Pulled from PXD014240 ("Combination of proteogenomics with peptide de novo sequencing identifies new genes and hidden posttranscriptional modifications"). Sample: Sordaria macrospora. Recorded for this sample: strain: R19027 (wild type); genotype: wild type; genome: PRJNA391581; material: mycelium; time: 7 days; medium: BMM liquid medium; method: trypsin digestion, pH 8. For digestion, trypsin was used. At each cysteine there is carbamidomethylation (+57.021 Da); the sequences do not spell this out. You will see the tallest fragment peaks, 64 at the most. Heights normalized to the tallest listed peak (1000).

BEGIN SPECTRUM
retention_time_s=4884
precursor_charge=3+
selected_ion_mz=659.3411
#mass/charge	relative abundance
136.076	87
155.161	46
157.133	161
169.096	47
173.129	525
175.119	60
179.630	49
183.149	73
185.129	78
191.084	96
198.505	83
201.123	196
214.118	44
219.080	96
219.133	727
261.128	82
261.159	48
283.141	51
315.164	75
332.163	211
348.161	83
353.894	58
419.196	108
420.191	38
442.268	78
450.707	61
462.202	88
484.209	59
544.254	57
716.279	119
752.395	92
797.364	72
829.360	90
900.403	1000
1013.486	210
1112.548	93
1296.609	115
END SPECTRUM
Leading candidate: ALKENDNDIVNSIM(+15.99)ALSI [90%]
Modified residues: oxidation on M14
Elemental formula: C83H142N22O31S
Theoretical neutral mass: 1974.9932 Da
Explained intensity: 69%
Organism: Sordaria macrospora
Precursor neutral mass: 1975.001 Da
Annotation:
* 157.133 = a_2
* 185.129 = b_2
* 191.084 = internal M(+15.99)A-CO
* 201.123 = y_2-H2O
* 214.118 = internal VN
* 219.080 = internal M(+15.99)A
* 219.133 = y_2
* 261.128 = internal IM(+15.99)
* 315.164 = internal NSI
* 332.163 = internal IM(+15.99)A
* 348.161 = internal SIM(+15.99)
* 419.196 = internal SIM(+15.99)A
* 442.268 = b_4
* 450.707 = b_8++
* 462.202 = internal NSIM(+15.99)
* 900.403 = b_8
* 1013.486 = b_9
* 1112.548 = b_10
* 1296.609 = b_12-NH3